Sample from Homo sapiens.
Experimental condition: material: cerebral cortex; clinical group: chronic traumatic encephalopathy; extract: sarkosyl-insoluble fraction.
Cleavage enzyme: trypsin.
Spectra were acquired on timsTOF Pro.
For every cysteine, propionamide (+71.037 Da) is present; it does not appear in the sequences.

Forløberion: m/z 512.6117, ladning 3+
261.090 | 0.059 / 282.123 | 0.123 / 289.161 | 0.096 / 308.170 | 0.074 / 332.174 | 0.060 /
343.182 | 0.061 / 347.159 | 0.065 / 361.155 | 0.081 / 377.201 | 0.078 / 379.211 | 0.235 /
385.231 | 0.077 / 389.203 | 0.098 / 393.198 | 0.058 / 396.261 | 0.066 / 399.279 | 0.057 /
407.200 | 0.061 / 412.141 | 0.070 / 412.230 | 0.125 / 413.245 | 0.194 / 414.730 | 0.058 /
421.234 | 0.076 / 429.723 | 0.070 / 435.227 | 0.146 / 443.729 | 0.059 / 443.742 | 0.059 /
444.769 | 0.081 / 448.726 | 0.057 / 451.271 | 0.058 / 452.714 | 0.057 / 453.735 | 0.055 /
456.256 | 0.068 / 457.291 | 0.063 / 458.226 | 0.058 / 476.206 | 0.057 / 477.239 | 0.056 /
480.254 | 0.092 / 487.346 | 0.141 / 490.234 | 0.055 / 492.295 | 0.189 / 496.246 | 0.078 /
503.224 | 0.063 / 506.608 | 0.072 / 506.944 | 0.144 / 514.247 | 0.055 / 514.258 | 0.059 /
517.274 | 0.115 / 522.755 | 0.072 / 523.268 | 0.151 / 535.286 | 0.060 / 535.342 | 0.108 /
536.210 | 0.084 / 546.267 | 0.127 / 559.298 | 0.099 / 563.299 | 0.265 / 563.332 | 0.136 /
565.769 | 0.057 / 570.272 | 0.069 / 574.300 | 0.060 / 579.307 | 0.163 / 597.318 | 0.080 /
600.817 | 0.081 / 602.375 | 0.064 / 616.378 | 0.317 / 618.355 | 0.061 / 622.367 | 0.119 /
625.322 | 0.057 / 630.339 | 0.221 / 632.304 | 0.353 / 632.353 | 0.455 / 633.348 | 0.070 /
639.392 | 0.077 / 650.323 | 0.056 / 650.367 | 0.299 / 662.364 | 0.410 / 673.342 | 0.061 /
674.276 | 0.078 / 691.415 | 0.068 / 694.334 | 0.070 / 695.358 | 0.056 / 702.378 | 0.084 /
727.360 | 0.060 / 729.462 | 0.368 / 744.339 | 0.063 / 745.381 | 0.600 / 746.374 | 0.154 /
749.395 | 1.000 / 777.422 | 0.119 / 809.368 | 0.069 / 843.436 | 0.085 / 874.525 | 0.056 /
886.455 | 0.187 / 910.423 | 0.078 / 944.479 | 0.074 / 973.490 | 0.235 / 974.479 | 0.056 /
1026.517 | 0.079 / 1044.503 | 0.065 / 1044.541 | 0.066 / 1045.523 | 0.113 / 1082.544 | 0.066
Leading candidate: HGLAIASHSVCLTR (0.99)
Chemical formula: C65H110N22O19S
Precursor mass error: +6.1 ppm
Bond coverage: 8 of 13
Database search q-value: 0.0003
From protein: Metal transporter CNNM1 (CNNM1, Q9NRU3)
Residues: 350-363
Species: Homo sapiens
Precursor neutral mass: 1534.813 Da
What each peak is: b3 = 308.170, int SVC = 361.155, b4 = 379.211, y7-NH3^2 = 435.227, y7^2 = 443.729, b5 = 492.295, prec-H2O^3 = 506.608, y9-NH3^2 = 514.258, y4-NH3 = 546.267, y4 = 563.299, b6 = 563.332, y10^2 = 579.307, a7 = 622.367, b7-H2O = 632.353, b7 = 650.367, y5 = 662.364, y6 = 749.395, y7 = 886.455, y8 = 973.490, y9-H2O = 1026.517, y9 = 1044.541